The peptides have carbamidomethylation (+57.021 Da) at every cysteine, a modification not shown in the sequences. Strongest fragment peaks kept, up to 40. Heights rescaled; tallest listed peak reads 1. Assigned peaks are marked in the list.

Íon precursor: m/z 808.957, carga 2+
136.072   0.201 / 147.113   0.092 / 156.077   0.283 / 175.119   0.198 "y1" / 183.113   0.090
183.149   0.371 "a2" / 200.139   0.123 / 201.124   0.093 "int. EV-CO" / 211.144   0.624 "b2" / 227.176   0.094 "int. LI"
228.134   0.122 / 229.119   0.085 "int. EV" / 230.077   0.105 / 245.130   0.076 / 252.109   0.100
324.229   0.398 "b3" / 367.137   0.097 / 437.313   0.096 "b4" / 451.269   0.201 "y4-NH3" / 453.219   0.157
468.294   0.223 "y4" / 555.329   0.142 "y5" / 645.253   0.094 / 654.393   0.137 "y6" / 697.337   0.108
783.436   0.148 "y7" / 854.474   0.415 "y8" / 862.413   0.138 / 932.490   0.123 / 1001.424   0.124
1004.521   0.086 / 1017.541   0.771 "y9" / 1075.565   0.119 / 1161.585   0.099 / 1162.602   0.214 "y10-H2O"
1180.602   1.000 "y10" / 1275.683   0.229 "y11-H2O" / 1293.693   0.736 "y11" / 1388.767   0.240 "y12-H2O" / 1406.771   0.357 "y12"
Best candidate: PLILYYAEVSPPVR - firm, 99%
Molecular formula: C78H121N17O20; Calculated monoisotopic mass: 1615.8974 Da; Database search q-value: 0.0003; Cleavage: one end was not made by the enzyme; Residues the ladder does not order: P1-L2, P11-V13

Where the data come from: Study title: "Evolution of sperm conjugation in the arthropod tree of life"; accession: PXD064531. Sample details: organism: Cuerna striata; material: spermatostyles (pooled from several males); extract: SDS-PAGE gel slice, in-gel tryptic digest; fraction: gel slice 4. Peptides were produced with trypsin as the protease. Instrument = Orbitrap Fusion Lumos.